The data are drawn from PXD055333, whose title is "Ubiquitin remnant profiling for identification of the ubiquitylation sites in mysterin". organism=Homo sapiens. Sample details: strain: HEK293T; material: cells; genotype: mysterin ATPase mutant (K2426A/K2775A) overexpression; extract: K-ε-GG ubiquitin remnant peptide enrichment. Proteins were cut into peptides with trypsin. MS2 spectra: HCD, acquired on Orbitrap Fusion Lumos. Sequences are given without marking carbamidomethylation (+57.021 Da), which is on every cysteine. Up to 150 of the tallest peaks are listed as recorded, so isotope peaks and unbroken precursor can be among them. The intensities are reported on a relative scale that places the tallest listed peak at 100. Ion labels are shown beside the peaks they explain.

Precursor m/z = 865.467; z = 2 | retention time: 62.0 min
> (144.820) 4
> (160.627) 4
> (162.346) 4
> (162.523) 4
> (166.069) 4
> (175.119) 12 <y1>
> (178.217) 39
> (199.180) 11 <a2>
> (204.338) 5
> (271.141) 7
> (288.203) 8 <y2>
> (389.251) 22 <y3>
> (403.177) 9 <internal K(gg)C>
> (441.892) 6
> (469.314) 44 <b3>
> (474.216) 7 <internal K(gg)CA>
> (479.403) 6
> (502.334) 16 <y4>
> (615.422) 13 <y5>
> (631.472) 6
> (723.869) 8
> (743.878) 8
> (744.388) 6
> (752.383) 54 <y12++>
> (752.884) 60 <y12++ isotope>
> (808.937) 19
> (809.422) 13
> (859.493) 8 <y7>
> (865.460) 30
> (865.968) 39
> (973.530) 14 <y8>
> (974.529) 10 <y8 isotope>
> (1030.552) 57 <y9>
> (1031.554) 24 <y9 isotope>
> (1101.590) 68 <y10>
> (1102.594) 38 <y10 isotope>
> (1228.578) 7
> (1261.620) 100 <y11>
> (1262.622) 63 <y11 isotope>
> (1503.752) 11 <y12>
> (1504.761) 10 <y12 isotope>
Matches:
1. ILK(gg)CAGNEDIITLR, 99%
Mods: a diglycine remnant of ubiquitin on K3
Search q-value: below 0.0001
Protein: Proliferating cell nuclear antigen (PCNA, P12004)
Position in protein: 78-91
Species: Homo sapiens
Measured neutral mass: 1728.919 Da
Residues whose order the peaks leave open: E8-D9